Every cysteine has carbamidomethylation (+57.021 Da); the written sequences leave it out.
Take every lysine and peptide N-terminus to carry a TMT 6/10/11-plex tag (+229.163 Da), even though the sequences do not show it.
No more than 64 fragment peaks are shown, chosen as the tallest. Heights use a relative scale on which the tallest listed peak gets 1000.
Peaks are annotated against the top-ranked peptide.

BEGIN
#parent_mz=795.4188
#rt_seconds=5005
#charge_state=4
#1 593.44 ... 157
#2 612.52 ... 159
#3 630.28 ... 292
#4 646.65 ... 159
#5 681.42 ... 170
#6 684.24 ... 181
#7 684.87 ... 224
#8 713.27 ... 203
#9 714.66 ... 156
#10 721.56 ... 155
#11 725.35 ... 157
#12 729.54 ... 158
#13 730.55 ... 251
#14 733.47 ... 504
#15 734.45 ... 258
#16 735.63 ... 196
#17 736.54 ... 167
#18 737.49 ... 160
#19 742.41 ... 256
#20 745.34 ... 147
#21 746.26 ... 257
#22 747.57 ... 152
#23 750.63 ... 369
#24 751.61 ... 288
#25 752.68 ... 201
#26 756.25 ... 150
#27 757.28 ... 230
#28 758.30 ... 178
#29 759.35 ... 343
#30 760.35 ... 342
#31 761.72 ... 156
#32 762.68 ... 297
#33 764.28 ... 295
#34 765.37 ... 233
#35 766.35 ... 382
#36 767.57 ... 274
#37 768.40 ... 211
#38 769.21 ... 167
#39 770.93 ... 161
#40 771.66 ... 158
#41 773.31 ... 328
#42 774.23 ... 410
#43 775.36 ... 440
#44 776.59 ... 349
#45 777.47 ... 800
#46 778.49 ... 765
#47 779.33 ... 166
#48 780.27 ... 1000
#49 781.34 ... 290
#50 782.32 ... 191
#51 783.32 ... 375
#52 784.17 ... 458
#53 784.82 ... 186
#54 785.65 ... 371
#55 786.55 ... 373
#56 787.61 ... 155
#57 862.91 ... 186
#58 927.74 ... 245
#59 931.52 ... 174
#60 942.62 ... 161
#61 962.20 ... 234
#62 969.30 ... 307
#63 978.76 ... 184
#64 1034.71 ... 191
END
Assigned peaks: y(5) = 593.44; b(12)^2 = 927.74; b(14)^2 = 1034.71
Leading candidate: QLKPEEYTTGTFTLSNLGM[Oxidation]FGVDR
Estimated probability: 90%
Mods: oxidation on M19; Calculated monoisotopic mass: 3177.6422 Da; Cleavages seen: 3 of 23; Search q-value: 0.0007; Neutral mass: 3177.646 Da

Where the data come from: Sample origin: Synechococcus elongatus PCC 7942 = FACHB-805. The study asks how the circadian clock controls glycogen metabolism in the cyanobacterium Synechococcus elongatus PCC 7942, focusing on rhythmic condensation of glycogen synthase GlgA. Cells collected at dawn and dusk were separated into insoluble pellet and soluble supernatant fractions, and their proteomes were compared by TMT-labelled quantitative proteomics. The sample: strain: PCC 7942; time: dawn; extract: insoluble pellet fraction. Enzymatic digestion was performed using trypsin. Fragment spectra were generated by CID and measured on Orbitrap Fusion Lumos. Expect fragment mass errors of up to 0.5 m/z.